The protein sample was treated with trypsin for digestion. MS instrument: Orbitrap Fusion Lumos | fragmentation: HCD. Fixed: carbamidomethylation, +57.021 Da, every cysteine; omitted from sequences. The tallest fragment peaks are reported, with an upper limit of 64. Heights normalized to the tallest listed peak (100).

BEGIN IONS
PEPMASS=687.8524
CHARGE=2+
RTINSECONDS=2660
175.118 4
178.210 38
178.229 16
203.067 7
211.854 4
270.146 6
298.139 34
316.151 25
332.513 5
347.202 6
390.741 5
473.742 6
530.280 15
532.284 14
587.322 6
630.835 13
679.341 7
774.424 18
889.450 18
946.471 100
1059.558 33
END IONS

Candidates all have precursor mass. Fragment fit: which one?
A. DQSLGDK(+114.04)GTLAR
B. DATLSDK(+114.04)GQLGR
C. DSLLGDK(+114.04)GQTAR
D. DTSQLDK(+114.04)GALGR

Select C (DSLLGDK(+114.04)GQTAR).

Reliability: secure
Fragment assignments:
y1 175.118
y3 347.202
y5 532.284
y6 774.424
y7 889.450
y8 946.471
y8^2 473.742
y9 1059.558
y9^2 530.280
b2 203.067
b3 316.151
b3-18 298.139
p-17^2 679.341